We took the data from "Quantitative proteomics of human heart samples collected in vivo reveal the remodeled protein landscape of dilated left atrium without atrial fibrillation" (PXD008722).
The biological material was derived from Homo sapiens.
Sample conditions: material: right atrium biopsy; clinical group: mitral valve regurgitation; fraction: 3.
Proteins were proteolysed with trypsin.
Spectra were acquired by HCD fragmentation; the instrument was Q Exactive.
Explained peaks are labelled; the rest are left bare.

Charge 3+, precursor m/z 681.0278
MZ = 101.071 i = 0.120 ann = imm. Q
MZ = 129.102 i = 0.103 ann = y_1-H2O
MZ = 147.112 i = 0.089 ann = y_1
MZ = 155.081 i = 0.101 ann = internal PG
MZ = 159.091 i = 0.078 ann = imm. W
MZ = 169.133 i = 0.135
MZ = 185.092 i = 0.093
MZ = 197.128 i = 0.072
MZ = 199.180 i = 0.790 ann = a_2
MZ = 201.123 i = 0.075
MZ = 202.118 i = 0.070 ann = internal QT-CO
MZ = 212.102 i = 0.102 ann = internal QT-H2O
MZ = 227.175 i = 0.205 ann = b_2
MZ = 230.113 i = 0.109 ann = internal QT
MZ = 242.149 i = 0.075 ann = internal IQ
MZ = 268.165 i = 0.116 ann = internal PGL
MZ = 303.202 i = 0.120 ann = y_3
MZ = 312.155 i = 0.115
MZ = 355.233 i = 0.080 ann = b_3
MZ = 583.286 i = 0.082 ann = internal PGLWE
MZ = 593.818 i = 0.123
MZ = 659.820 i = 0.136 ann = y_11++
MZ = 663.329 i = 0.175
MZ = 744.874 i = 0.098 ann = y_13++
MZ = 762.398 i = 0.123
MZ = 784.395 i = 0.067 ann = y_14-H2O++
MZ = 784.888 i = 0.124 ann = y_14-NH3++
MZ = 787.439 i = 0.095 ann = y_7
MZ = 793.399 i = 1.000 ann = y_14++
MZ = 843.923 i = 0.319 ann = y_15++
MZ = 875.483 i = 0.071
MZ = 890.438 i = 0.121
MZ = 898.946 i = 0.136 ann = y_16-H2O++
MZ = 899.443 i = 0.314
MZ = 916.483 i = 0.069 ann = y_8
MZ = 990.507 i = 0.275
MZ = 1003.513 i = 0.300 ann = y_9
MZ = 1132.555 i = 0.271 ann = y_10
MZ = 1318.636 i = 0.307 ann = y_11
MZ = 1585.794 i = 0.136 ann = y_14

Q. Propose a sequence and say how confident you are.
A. IIQTPGLWESENQNKGVK, confident, 99%
Probable second peptide in the scan: SSPVDLVTATDQK, charge 2, m/z 680.85; its peaks: 663.329 (y_6); 762.398 (y_7); 875.483 (y_8); 990.507 (y_9)